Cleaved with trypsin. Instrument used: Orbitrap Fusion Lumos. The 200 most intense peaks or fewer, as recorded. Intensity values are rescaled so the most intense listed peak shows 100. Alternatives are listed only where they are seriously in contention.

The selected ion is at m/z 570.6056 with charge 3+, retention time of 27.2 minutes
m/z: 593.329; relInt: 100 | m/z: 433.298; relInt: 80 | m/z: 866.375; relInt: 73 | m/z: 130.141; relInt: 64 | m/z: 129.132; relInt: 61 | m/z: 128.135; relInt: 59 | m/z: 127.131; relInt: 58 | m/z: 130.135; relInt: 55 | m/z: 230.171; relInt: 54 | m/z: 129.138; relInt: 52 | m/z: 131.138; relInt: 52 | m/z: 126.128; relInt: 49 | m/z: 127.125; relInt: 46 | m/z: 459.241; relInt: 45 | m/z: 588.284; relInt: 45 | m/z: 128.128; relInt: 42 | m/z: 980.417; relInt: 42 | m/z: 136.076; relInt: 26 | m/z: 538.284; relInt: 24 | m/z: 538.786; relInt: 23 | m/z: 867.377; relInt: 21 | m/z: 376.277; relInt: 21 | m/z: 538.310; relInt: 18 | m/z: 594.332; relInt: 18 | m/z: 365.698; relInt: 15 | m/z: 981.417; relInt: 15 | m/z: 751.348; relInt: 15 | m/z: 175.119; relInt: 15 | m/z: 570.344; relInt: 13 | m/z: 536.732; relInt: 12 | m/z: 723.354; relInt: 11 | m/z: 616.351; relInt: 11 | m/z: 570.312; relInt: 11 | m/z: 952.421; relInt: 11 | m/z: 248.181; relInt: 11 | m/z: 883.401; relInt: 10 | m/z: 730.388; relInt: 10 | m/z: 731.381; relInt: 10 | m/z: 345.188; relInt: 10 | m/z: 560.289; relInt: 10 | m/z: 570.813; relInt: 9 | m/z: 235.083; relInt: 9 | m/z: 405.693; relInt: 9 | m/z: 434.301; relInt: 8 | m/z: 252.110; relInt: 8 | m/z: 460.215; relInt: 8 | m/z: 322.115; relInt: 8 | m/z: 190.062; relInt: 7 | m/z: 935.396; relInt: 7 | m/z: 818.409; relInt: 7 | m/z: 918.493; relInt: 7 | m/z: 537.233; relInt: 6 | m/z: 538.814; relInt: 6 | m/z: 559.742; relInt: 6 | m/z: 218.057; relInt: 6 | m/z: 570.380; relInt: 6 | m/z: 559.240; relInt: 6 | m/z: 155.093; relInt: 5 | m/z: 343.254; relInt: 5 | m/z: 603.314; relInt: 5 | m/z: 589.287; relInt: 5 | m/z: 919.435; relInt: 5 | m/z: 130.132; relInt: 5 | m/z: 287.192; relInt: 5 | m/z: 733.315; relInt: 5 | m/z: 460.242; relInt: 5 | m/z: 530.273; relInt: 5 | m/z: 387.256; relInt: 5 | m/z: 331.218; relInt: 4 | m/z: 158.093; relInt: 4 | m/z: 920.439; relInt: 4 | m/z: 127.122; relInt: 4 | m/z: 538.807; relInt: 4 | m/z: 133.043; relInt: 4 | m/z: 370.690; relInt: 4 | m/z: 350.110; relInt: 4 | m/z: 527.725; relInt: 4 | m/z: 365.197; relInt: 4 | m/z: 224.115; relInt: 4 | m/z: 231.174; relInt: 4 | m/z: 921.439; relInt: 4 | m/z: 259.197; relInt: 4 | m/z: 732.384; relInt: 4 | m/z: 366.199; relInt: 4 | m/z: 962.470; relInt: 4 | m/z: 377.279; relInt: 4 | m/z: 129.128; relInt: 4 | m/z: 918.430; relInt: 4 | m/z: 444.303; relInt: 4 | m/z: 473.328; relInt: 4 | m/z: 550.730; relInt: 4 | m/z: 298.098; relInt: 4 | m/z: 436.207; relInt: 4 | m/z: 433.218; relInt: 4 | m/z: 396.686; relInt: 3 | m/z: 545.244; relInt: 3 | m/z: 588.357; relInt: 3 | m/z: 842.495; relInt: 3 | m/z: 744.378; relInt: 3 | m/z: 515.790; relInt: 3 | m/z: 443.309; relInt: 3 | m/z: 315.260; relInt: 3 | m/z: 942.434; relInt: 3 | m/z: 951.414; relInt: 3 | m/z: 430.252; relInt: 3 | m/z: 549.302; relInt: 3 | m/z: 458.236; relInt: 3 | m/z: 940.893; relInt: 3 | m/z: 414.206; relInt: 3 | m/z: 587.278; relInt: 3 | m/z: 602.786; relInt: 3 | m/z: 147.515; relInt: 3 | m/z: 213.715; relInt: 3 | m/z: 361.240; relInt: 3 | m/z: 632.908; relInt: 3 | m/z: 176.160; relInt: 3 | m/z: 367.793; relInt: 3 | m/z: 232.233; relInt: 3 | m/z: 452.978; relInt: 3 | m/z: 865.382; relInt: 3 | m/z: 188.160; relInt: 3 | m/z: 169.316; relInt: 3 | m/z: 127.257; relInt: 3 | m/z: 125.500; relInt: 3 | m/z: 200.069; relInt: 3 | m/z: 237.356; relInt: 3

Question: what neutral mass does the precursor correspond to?
1708.795 Da [(m/z − 1.00728) × 3].

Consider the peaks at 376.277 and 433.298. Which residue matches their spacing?
Here the gap is 57.021, a match for glycine (G) with its residue mass of 57.021.

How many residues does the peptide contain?
11 residues in total.

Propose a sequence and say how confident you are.
  [+229.1629]-GGDEYDNHC[+57.0215]GK[+229.1629]: 99%

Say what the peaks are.
126.13 (reporter ion); 127.12 (reporter ion); 127.13 (reporter ion); 127.13 (reporter ion); 128.13 (reporter ion); 128.14 (reporter ion); 129.13 (reporter ion); 129.13 (reporter ion); 129.14 (reporter ion); 130.13 (reporter ion); 130.14 (reporter ion); 130.14 (reporter ion); 131.14 (reporter ion); 133.04 (C(cam) immonium); 136.08 (Y immonium); 224.12 (NH-CO internal); 230.17 (intact tag); 231.17 (intact tag isotope); 252.11 (NH internal); 259.20 (a1); 287.19 (b1); 298.10 (HC[+57.0215] internal); 365.70 (y4++); 366.20 (y4++ isotope); 376.28 (y1); 377.28 (y1 isotope); 414.21 (y5-NH3++); 433.30 (y2); 434.30 (y2 isotope); 459.24 (b3); 460.24 (b3 isotope); 550.73 (b8-NH3++); 559.24 (b8++); 559.74 (b8++ isotope); 560.29 (a4); 588.28 (b4); 589.29 (b4 isotope); 593.33 (y3); 594.33 (y3 isotope); 723.35 (a5); 730.39 (y4); 751.35 (b5); 866.38 (b6); 867.38 (b6 isotope); 942.43 (y6-NH3); 952.42 (a7); 980.42 (b7); 981.42 (b7 isotope)

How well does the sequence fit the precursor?
Using the theoretical m/z of 570.6033, one obtains an error of +4.0 ppm.